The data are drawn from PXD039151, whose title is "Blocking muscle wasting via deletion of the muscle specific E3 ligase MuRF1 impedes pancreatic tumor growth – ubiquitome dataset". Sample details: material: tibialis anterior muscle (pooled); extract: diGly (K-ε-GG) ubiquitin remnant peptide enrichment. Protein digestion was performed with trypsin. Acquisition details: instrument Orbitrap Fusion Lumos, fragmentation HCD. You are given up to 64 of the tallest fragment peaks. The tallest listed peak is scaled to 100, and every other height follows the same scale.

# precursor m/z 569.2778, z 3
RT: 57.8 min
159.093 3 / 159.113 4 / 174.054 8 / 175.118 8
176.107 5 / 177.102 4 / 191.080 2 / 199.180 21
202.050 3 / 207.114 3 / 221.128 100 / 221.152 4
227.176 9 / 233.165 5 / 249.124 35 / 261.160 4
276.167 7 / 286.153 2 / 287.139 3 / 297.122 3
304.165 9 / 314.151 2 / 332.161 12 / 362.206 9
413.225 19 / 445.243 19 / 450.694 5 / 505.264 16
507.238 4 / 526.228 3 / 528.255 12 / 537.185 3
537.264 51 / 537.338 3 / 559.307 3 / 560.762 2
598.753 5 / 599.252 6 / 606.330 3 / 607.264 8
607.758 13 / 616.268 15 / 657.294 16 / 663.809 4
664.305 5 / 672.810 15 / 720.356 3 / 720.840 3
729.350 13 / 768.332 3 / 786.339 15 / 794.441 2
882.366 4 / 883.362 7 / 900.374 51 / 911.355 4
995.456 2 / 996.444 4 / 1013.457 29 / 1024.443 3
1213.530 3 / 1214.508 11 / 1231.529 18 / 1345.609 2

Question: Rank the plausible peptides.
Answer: TFLIW[Dioxidation]INEEDHTR
ID confidence: 90%

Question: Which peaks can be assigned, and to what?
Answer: 175.118 [y1], 276.167 [y2], 413.225 [y3], 207.114 [y3++], 528.255 [y4], 657.294 [y5], 786.339 [y6], 900.374 [y7], 450.694 [y7++], 1013.457 [y8], 507.238 [y8++], 1231.529 [y9], 616.268 [y9++], 672.810 [y10++], 729.350 [y11++], 249.124 [b2], 362.206 [b3], 768.332 [y6-H2O], 882.366 [y7-H2O], 883.362 [y7-NH3], 995.456 [y8-H2O], 996.444 [y8-NH3], 1213.530 [y9-H2O], 1214.508 [y9-NH3], 607.264 [y9-H2O++], 607.758 [y9-NH3++], 663.809 [y10-H2O++], 664.305 [y10-NH3++], 720.356 [y11-H2O++], 720.840 [y11-NH3++], 221.128 [a2], 199.180 [int(LI-CO)], 227.176 [int(LI)], 233.165 [int(FL-CO)], 261.160 [int(FL)], 304.165 [int(IW[Dioxidation]-CO)], 332.161 [int(IW[Dioxidation])], 445.243 [int(LIW[Dioxidation])], 159.093 [immonium W]

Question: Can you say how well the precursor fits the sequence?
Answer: Using the theoretical m/z of 569.2775, one obtains an error of +0.5 ppm.

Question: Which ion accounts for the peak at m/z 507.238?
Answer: The m/z 507.238 peak is y8++, meaning the last 8 residues (INEEDHTR), charge 2+.

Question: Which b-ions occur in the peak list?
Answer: b2 and b3.

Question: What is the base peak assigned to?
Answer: m/z 221.128 represents a2, namely the first 2 residues (TF), charge 1+, minus CO.